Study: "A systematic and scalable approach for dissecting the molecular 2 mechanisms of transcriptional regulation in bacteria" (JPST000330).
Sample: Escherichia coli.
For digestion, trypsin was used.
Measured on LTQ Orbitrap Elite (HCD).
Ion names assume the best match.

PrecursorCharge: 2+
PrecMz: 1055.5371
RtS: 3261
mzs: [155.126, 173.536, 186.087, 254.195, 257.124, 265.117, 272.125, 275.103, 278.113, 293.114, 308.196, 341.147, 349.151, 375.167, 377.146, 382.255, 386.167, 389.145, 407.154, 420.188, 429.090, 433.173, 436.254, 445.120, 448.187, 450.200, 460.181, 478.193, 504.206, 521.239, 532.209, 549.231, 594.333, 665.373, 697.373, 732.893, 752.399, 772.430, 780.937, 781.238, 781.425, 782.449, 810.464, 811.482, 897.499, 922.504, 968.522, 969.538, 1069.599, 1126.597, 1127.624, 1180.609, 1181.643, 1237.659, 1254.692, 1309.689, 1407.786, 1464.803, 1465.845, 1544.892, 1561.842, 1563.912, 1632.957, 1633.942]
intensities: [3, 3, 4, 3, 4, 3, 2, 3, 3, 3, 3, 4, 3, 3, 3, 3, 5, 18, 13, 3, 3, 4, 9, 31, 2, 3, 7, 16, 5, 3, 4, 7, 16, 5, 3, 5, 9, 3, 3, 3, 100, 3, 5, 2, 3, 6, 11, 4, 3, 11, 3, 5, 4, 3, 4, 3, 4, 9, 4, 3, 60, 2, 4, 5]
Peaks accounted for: y1 +K[Label:13C(6)15N(2)] = 155.126, y2 +V = 254.195, y3 +Q = 382.255, y5 +PD = 594.333, y6 +A = 665.373, y7 +S = 752.399, y9 +GI = 922.504, y11 +GF = 1126.597, y14 +PLQ = 1464.803, y14(2+) = 732.893, y15 +P = 1561.842, y15(2+) = 781.425, b2 +EY = 293.114, b3 +N = 407.154, b4 +A = 478.193, b5 +A = 549.231, y15-18(2+) = 772.430, b2-18 = 275.103, b3-18 = 389.145, b4-18 = 460.181, b5-17 = 532.209, a2 = 265.117, a4 = 450.200, internal NA = 186.087, internal NAA = 257.124, internal YN = 278.113, internal PPL = 308.196, internal PDQ = 341.147, internal YNA = 349.151, internal YNAA = 420.188, internal PPLQ = 436.254
Call: EYNAAPPLQGFGISAPDQVK[Label:13C(6)15N(2)]
Certainty: near certain
Elemental formula: C89[13C]6H144N22[15N]2O30; Theoretical neutral mass: 2109.0622 Da; Explained intensity: 70%; Backbone bonds with an ion: 13 of 19; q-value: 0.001; Observed mass: 2109.060 Da; Residues whose order the peaks leave open: E1-Y2, P7-Q9, G10-F11, G12-I13, P16-D17